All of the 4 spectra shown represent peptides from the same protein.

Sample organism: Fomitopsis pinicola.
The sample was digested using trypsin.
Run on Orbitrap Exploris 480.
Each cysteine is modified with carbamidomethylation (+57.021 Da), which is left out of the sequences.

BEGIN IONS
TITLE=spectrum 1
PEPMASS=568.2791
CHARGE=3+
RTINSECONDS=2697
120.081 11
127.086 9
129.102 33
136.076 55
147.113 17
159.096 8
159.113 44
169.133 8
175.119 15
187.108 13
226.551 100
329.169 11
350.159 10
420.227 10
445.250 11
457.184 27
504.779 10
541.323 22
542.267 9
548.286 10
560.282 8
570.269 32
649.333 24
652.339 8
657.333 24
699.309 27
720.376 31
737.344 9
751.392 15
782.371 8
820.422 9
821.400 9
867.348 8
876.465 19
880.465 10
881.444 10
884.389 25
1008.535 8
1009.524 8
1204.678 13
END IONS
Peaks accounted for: Imm-F (120.081) | y1-H2O (129.102) | y1 (147.113) | b6++ (350.159) | y3 (420.227) | b4 (457.184) | y4 (548.286) | b5 (570.269) | y5 (649.333) | b6 (699.309) | y6 (720.376) | y8 (876.465) | b8 (884.389)
Peptide matches: {"HFGDIEQGVATQCLK": 0.99}

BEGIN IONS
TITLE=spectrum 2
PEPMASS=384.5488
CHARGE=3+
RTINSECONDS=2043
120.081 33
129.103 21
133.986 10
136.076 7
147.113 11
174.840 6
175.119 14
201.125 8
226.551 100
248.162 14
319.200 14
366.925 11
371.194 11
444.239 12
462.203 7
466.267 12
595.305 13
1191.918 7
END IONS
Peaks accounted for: Imm-F (120.081) | y1-H2O (129.103) | y1 (147.113) | y2 (248.162) | y3 (319.200) | b4 (444.239) | y4 (466.267) | y5 (595.305)
Peptide matches: {"TKDVLEFATK": 0.99}

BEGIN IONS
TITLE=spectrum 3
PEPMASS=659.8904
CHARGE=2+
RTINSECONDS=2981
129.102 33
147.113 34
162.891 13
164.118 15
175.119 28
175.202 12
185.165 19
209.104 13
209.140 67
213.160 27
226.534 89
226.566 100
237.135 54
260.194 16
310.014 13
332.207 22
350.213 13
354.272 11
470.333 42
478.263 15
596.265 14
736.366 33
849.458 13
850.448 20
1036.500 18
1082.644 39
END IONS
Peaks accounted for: y1-H2O (129.102) | y1 (147.113) | internal VI-CO (185.165) | a2 (209.140) | internal VI (213.160) | b2 (237.135) | y2 (260.194) | b3-H2O (332.207) | b3 (350.213) | y4 (470.333) | b6 (736.366) | b7 (849.458) | y9 (1082.644)
Peptide matches: {"HVIEQELPLIK": 0.99}

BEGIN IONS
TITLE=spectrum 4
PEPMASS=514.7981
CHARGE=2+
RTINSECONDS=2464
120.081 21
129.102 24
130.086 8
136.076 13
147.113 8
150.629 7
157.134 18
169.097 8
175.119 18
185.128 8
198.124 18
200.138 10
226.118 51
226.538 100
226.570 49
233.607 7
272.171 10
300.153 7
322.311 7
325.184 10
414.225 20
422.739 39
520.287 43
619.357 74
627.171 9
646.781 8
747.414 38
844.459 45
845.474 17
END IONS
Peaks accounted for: Imm-F (120.081) | a2 (157.134) | internal AP (169.097) | y1 (175.119) | b2 (185.128) | internal PQ-CO (198.124) | internal PQ (226.118) | y2 (272.171) | internal PQV (325.184) | y7-NH3++ (414.225) | y7++ (422.739) | y4 (520.287) | y5 (619.357) | y6 (747.414) | y7 (844.459)
Peptide matches: {"IAPQVFTPR": 0.99}

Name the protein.
Argonaute-like protein (FOMPIDRAFT_1058570, S8FRA0, Fomitopsis schrenkii).

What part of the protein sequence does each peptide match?
IAPQVFTPR (115-123), TKDVLEFATK (397-406), HFGDIEQGVATQCLK (580-594), HVIEQELPLIK (733-743).

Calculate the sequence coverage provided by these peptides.
5%, that is 45 of 913 residues.